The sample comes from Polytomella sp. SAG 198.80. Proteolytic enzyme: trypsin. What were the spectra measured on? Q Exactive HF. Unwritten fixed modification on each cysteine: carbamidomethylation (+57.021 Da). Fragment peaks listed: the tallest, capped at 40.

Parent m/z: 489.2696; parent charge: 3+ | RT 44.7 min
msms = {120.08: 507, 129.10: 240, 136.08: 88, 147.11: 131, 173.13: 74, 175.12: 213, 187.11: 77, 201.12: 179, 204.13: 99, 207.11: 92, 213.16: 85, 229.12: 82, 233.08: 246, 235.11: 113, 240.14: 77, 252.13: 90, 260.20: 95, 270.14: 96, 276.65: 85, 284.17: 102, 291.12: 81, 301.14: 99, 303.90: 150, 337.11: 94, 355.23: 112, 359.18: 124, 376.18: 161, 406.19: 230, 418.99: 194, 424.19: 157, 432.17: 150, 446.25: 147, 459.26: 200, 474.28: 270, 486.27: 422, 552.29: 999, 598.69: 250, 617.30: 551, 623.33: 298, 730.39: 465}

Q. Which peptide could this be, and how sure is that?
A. {"MPFLQLLAPGNHK": "confident"}

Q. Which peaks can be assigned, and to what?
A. imm. F (120.08), y1-H2O+ (129.10), y1+ (147.11), y5++ (276.65), y2+ (284.17), LQL internal (355.23), b3+ (376.18), PFLQ internal (486.27), y5+ (552.29), b5+ (617.30), y6+ (623.33), b6+ (730.39)

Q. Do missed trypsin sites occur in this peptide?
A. There are none.